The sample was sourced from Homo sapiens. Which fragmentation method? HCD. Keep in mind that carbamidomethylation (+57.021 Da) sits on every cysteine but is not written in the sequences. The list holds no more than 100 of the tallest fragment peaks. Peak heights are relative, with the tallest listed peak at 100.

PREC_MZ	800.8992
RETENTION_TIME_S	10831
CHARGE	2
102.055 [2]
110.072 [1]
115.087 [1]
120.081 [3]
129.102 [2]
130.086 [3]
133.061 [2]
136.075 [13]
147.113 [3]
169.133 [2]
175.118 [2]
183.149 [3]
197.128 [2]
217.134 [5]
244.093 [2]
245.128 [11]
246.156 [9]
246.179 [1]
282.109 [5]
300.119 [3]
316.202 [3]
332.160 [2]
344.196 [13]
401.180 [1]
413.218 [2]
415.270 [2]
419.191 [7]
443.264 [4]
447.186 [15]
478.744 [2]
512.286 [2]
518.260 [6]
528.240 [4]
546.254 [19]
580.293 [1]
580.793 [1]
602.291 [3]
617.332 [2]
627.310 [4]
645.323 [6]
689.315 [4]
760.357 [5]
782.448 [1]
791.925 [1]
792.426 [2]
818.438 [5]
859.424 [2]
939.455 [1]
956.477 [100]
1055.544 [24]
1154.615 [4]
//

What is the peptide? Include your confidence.
DSPFVVPVASPSGDAR
Reliability: 99%
Lower-ranked matches: none

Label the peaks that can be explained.
175.118 y1 | 246.156 y2 | 602.291 y6 | 689.315 y7 | 760.357 y8 | 859.424 y9 | 956.477 y10 | 478.744 y10 2+ | 1055.544 y11 | 1154.615 y12 | 300.119 b3 | 447.186 b4 | 546.254 b5 | 645.323 b6 | 401.180 y4-NH3 | 939.455 y10-NH3 | 282.109 b3-H2O | 528.240 b5-H2O | 627.310 b6-H2O | 419.191 a4 | 518.260 a5 | 617.332 a6 | 169.133 VP-CO internal | 197.128 VP internal | 217.134 PF-CO internal | 244.093 GDA internal | 245.128 PF internal | 332.160 SPF internal | 344.196 PFV internal | 443.264 PFVV internal | 120.081 F immonium

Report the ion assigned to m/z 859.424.
The peak at m/z 859.424 comes from y9, that is, the last 9 residues (VASPSGDAR), charge 1+.